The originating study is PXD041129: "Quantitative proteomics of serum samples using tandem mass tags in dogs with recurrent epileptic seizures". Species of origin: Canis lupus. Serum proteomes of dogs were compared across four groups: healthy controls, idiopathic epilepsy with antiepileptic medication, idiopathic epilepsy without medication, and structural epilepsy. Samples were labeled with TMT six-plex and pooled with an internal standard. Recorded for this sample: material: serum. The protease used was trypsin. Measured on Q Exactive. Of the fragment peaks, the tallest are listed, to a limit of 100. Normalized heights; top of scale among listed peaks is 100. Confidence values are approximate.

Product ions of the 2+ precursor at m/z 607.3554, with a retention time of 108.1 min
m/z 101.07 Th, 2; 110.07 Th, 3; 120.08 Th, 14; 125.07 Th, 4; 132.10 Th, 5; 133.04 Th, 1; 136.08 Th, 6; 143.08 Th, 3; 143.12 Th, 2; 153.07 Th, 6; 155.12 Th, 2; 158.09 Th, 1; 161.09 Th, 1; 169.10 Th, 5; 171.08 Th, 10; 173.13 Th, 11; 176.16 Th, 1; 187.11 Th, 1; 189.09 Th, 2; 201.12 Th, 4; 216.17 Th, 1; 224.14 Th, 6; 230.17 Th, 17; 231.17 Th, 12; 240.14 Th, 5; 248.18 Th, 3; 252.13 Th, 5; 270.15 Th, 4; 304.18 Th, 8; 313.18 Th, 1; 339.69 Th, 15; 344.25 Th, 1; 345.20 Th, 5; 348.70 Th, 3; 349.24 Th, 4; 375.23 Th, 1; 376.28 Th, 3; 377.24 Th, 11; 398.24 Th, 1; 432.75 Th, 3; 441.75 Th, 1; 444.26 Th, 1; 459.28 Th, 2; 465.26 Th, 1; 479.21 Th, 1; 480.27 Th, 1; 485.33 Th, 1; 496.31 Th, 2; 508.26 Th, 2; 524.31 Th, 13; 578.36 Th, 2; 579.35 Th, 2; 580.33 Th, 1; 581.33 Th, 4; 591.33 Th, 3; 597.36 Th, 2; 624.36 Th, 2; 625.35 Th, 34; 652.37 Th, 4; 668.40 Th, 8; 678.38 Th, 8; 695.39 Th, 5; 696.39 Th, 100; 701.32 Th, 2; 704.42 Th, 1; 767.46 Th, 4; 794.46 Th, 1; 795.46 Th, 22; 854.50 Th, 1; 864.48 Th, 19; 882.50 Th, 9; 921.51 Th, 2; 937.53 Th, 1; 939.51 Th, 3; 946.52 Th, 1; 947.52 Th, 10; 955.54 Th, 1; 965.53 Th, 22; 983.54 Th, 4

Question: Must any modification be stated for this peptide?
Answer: Yes, this peptide carries a TMT 6/10/11-plex tag on the N-terminus.

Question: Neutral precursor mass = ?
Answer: 1212.696 Da. Working: subtract the proton mass 1.00728 from the m/z, then multiply by 2.

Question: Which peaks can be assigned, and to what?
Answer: imm. F (120.08), y1 (132.10), internal ST-CO (161.09), internal VS-H2O (169.10), internal ST-H2O (171.08), internal TV-CO (173.13), internal VS (187.11), internal ST (189.09), internal TV (201.12), whole tag (230.17), y2 (231.17), a1 (349.24), b1 (377.24), a2 (496.31), b2 (524.31), a3 (597.36), b3 (625.35), a4 (668.40), b4-H2O (678.38), b4 (696.39), a5 (767.46), b5 (795.46), b6-H2O (864.48), b6 (882.50), b7-H2O (965.53), b7 (983.54)

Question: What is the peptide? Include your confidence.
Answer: (tmt)-FFTAVSTVL (confidence 99%)

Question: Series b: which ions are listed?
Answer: b1, b2, b3, b4, b5, b6 and b7.

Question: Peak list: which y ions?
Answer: y1 and y2.

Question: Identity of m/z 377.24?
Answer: The signal at m/z 377.24 corresponds to b1, namely the first residue (F), charge 1+.